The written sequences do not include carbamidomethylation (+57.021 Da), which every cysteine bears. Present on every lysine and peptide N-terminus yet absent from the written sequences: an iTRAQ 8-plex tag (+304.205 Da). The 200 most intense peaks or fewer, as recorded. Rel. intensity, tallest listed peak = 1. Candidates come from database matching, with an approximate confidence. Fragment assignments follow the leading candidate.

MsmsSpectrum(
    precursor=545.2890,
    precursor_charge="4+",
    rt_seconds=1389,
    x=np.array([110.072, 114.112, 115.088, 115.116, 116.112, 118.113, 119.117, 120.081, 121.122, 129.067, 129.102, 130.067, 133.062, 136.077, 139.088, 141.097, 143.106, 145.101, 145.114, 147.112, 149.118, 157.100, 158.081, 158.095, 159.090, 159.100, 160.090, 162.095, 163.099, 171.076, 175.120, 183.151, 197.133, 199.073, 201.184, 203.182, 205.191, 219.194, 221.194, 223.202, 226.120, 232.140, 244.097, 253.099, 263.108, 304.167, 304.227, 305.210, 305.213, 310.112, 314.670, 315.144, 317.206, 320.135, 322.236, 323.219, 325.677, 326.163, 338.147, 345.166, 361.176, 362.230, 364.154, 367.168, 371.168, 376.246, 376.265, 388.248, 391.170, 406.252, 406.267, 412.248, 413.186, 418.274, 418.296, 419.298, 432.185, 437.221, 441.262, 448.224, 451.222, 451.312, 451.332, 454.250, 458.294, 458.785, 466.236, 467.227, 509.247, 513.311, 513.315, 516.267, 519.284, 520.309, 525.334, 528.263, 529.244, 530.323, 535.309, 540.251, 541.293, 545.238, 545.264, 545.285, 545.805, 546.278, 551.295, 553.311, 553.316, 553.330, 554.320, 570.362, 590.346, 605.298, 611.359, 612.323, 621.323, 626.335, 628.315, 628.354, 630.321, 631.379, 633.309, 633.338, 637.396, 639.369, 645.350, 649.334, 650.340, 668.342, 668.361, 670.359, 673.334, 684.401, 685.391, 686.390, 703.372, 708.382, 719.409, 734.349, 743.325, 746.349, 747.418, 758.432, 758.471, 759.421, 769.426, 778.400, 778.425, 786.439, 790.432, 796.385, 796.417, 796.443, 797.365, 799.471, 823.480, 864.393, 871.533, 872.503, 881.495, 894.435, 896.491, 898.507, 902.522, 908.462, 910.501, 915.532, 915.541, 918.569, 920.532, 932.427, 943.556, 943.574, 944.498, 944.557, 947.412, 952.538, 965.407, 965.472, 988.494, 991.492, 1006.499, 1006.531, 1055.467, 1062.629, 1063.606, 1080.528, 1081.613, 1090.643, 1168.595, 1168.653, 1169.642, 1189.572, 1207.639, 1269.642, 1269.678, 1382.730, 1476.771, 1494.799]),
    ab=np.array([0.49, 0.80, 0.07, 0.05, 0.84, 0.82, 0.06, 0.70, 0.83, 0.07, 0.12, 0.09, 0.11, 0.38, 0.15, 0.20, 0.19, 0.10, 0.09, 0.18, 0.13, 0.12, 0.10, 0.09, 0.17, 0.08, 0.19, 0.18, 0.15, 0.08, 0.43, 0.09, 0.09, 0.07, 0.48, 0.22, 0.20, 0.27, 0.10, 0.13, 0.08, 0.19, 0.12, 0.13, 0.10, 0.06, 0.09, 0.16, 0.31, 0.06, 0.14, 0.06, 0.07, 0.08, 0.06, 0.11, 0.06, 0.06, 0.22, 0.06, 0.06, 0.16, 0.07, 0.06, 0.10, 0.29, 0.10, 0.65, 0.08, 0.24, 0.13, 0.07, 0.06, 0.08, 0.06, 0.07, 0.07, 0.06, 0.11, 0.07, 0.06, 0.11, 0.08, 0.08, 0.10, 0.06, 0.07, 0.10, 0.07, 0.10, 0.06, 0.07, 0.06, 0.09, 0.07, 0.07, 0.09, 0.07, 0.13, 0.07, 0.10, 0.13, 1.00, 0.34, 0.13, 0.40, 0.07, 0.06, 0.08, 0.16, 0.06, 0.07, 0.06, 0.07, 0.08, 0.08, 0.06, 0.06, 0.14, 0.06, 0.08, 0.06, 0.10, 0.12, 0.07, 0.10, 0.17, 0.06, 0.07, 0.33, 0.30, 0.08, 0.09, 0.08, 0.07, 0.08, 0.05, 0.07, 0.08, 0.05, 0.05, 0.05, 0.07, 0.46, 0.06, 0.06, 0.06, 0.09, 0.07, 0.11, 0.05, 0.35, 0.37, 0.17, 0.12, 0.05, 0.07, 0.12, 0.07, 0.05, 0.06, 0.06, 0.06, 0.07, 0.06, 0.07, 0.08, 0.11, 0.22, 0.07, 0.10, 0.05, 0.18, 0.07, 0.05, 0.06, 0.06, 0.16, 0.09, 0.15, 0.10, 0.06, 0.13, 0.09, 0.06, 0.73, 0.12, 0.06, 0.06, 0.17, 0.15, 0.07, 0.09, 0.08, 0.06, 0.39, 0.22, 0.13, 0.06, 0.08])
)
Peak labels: 114.112 (tag reporter) | 115.116 (tag reporter) | 116.112 (tag reporter) | 118.113 (tag reporter) | 119.117 (tag reporter) | 121.122 (tag reporter) | 158.095 (y1-NH3) | 175.120 (y1) | 304.167 (y2) | 305.213 (tag ion) | 406.267 (b1) | 412.248 (y4^2) | 525.334 (a2) | 535.309 (b2-H2O) | 541.293 (y6^2) | 553.330 (b2) | 626.335 (y8-H2O^2) | 650.340 (b3-H2O) | 668.361 (b3) | 778.400 (b4-H2O) | 796.417 (b4) | 823.480 (y4) | 952.538 (y5) | 1168.595 (y7) | 1269.642 (y8) | 1382.730 (y9)
Ranking:
- TFDQLTSEESKER (prob. 0.99)
Precursor error: -7.2 ppm
Share of listed intensity explained: 23%
Backbone bonds with an ion: 11 of 12
Organism: Felis catus
Precursor neutral mass: 2177.127 Da
Residues the ladder does not order: S10-K11

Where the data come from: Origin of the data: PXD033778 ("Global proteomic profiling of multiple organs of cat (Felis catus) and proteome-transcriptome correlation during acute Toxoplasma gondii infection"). The material is from Felis catus. Cleaved with trypsin. Tandem mass spectra were obtained on TripleTOF 5600.